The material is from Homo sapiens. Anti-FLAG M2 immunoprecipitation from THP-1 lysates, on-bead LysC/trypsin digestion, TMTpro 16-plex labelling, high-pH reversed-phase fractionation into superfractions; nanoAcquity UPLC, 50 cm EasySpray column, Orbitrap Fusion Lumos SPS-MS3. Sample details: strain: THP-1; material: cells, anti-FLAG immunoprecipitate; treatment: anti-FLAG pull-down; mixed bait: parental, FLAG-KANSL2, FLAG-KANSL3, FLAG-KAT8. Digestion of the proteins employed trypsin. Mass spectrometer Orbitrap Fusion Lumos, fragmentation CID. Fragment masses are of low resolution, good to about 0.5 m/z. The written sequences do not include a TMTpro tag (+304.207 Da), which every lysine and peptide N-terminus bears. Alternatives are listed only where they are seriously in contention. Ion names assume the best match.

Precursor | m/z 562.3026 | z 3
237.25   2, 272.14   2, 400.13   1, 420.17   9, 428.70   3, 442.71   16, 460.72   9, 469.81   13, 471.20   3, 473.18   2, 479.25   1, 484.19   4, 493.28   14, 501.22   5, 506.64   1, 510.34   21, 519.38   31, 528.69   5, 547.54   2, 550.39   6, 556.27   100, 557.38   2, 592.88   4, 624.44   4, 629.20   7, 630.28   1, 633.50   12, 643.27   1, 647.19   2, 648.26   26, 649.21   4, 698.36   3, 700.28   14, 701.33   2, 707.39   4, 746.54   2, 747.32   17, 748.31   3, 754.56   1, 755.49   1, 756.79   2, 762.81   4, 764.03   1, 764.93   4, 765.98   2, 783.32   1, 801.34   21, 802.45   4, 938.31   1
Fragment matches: 556.27 -> p-H2O+++; 519.38 -> y9++; 648.26 -> b3+; 510.34 -> y9-H2O++; 801.34 -> y7+; 747.32 -> b4+; 442.71 -> b5++; 493.28 -> b6++; 700.28 -> y6+; 469.81 -> y8++; 633.50 -> y11++; 460.72 -> y8-H2O++; 420.17 -> b1+; 629.20 -> y5+; 528.69 -> b7++; 802.45 -> y7+ iso1; 624.44 -> y11-H2O++; 649.21 -> b3+ iso1; 707.39 -> b10++; 592.88 -> b8++; 748.31 -> b4+ iso1; 698.36 -> b10-H2O++; 701.33 -> y6+ iso1
Putative peptide: DVEVHTAQTQPR (very strong, 99%)
Formula: C65[13C]7H118N20[15N]2O24; Precursor error: -0.3 ppm; Bond coverage: 8 of 11; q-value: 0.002; Precursor neutral mass: 1683.886 Da; Residues the ladder does not order: V2-E3, T9-Q10, P11-R12